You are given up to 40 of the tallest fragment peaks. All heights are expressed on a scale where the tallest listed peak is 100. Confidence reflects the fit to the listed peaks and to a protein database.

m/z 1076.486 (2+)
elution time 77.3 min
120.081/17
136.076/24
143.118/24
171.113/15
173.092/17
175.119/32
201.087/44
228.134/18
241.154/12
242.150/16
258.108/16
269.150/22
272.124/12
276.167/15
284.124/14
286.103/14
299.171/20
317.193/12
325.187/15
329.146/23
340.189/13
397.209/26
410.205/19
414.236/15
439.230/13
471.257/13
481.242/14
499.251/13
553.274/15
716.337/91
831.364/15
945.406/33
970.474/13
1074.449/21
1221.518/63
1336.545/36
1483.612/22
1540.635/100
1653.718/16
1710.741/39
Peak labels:
120.081 immonium F
136.076 immonium Y
143.118 int(GL-CO)
171.113 int(GL)
173.092 a2
175.119 y1
201.087 b2
228.134 int(GLG)
242.150 int(AGL)
258.108 int(EAG)
272.124 b3
276.167 y2
299.171 int(AGLG)
329.146 b4
439.230 y3
471.257 a6
481.242 b6-H2O
499.251 b6
553.274 y4
716.337 y5
831.364 y6
945.406 y7
1074.449 y8
1221.518 y9
1336.545 y10
1483.612 y11
1540.635 y12
1653.718 y13
1710.741 y14
Proposed peptide: AEAGLGIGFDFENDYNYTR, secure, 99%
Theoretical neutral mass: 2150.9545 Da
Cleavages seen: 17 of 18
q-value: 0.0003
Taxon: Treponema denticola
Order taken from the database: A1-E2

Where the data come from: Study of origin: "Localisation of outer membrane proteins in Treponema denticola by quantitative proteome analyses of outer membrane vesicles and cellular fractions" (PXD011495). Taxonomy: Treponema denticola ATCC 35405. The sample: strain: ATCC 35405. Proteins were digested with trypsin. The mass spectrometer used was Q Exactive, with HCD as the fragmentation method.